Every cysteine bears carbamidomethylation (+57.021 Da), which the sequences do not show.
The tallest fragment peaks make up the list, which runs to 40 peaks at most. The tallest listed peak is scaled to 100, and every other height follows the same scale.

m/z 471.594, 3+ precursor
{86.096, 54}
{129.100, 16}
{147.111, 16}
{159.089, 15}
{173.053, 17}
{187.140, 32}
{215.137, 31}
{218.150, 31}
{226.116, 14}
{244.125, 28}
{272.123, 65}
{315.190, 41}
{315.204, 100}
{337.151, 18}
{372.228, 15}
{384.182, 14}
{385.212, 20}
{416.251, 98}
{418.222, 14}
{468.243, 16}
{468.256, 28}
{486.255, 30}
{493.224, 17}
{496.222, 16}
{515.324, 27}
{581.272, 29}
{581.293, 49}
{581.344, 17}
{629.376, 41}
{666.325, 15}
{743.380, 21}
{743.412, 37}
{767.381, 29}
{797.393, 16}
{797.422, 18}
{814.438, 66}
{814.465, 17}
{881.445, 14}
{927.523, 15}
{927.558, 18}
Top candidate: DGVLTLANNVTPAK
Posterior probability: 99%
Modified residues: none | Chemical formula: C61H105N17O21 | Monoisotopic mass: 1411.7671 Da | Matched intensity: 64% | Bonds covered: 12 of 13 | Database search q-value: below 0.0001 | Protein: Microtubule-associated protein 4 (MAP4, P27816) | Neutral mass: 1411.760 Da
Fragment ions:
{86.096, 54} L/I immonium
{129.100, 16} unknown
{147.111, 16} y(1)
{159.089, 15} unknown
{173.053, 17} b(2)
{187.140, 32} unknown
{215.137, 31} int LT
{218.150, 31} y(2)
{226.116, 14} unknown
{244.125, 28} a(3)
{272.123, 65} b(3)
{315.190, 41} y(6)++
{315.204, 100} y(3)
{337.151, 18} unknown
{372.228, 15} unknown
{384.182, 14} unknown
{385.212, 20} b(4)
{416.251, 98} y(4)
{418.222, 14} unknown
{468.243, 16} b(5)-H2O
{468.256, 28} unknown
{486.255, 30} b(5)
{493.224, 17} unknown
{496.222, 16} unknown
{515.324, 27} y(5)
{581.272, 29} unknown
{581.293, 49} unknown
{581.344, 17} unknown
{629.376, 41} unknown
{666.325, 15} unknown
{743.380, 21} unknown
{743.412, 37} y(7)
{767.381, 29} b(8)-NH3
{797.393, 16} unknown
{797.422, 18} y(8)-NH3
{814.438, 66} y(8)
{814.465, 17} unknown
{881.445, 14} b(9)-NH3
{927.523, 15} y(9)
{927.558, 18} unknown

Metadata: The sample material stems from Homo sapiens. The proteins were cleaved with trypsin. Which instrument? TripleTOF 5600.